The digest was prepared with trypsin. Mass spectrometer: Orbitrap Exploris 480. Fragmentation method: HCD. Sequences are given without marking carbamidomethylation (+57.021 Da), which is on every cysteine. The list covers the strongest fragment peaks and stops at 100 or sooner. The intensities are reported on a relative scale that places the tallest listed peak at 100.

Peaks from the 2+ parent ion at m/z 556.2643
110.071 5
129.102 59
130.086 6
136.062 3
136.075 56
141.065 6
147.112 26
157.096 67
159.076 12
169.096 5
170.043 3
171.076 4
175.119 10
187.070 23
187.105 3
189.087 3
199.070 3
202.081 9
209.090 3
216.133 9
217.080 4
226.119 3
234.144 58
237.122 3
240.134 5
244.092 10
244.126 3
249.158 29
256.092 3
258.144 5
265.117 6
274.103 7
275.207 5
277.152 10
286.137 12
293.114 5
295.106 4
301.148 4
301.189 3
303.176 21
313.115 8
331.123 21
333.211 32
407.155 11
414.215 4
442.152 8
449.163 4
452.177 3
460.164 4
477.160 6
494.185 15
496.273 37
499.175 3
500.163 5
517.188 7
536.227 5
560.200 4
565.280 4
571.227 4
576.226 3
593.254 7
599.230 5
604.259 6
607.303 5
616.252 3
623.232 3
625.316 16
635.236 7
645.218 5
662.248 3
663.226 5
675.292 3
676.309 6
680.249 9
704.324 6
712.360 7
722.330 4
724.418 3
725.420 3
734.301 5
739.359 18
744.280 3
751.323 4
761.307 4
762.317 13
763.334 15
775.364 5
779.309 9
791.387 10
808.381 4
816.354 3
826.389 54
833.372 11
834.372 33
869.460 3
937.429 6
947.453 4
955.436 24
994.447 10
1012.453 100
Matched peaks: y(9) at 1012.453 | b(2) at 157.096 | a(2) at 129.102 | y(2) at 234.144 | imm(Y) at 136.075 | y(7) at 826.389 | y(4) at 496.273 | y(3) at 333.211 | y(1) at 147.112 | y(8) at 955.436 | int. GE at 187.070 | int. ESN at 331.123 | y(6) at 739.359 | y(5) at 625.316 | int. SNEY at 494.185 | int. GE-CO at 159.076 | b(3) at 286.137 | int. NEY at 407.155 | int. NE at 244.092 | y(9)-H2O at 994.447 | y(2)-H2O at 216.133 | int. SN at 202.081 | b(7) at 779.309 | int. ESN-H2O at 313.115 | int. GES at 274.103 | y(1)-NH3 at 130.086 | y(8)-H2O at 937.429 | int. EY-CO at 265.117 | int. EY at 293.114 | a(3) at 258.144 | y(5)-H2O at 607.303 | int. VS-H2O at 169.096 | b(6)-NH3 at 599.230 | int. ES at 217.080 | b(7)-H2O at 761.307 | a(7) at 751.323 | y(7)-H2O at 808.381 | int. ESNE at 460.164 | y(6)-NH3 at 722.330 | int. VS at 187.105 | int. ES-H2O at 199.070 | int. GES-H2O at 256.092 | int. ES-CO at 189.087 | b(6) at 616.252
Candidate sequences:
  VGESNEYVSK, confident
Modified residues: none | Precursor mass error: -4.7 ppm | Matched intensity: 68% | Bonds covered: 9 of 9 | Observed mass: 1110.514 Da | Residues the ladder does not order: none